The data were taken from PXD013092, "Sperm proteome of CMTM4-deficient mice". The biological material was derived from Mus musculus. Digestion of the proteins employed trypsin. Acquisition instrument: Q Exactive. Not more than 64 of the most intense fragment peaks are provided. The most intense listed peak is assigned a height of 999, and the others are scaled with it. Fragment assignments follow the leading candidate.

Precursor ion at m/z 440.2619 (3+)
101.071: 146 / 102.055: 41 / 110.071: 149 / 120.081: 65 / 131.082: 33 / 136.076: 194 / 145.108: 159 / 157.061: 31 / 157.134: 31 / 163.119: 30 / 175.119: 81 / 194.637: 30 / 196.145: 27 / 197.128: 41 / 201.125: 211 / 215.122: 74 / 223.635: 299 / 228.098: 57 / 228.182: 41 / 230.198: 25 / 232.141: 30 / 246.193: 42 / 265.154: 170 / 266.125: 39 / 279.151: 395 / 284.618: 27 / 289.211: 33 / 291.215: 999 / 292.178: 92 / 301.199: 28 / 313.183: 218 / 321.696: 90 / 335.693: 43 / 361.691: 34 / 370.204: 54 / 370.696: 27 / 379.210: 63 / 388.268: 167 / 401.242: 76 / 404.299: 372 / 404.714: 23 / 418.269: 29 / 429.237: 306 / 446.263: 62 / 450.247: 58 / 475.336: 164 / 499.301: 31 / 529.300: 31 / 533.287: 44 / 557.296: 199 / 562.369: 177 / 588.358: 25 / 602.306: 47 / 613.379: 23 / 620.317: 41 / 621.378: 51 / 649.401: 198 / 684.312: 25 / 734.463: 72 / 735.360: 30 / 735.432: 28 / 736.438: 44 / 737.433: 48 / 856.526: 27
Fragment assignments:
* 101.07 = immonium Q
* 110.07 = immonium H
* 120.08 = immonium F
* 145.11 = cleaved tag
* 201.13 = internal-LS
* 215.12 = b2²⁺
* 266.13 = internal-HQ
* 279.15 = b3²⁺
* 291.22 = y1
* 292.18 = b1
* 335.69 = b4²⁺
* 370.20 = b5-H2O²⁺
* 370.70 = b5-NH3²⁺
* 379.21 = b5²⁺
* 401.24 = a2
* 404.30 = y2
* 429.24 = b2
* 475.34 = y3
* 529.30 = a3
* 557.30 = b3
* 562.37 = y4
* 649.40 = y5
Rank 1: [+144.1021]-FHQLSSAIK[+144.1021]
Confidence: 0.99
Monoisotopic mass: 1317.7649 Da
Precursor mass error: -0.7 ppm
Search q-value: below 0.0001
Species: Mus musculus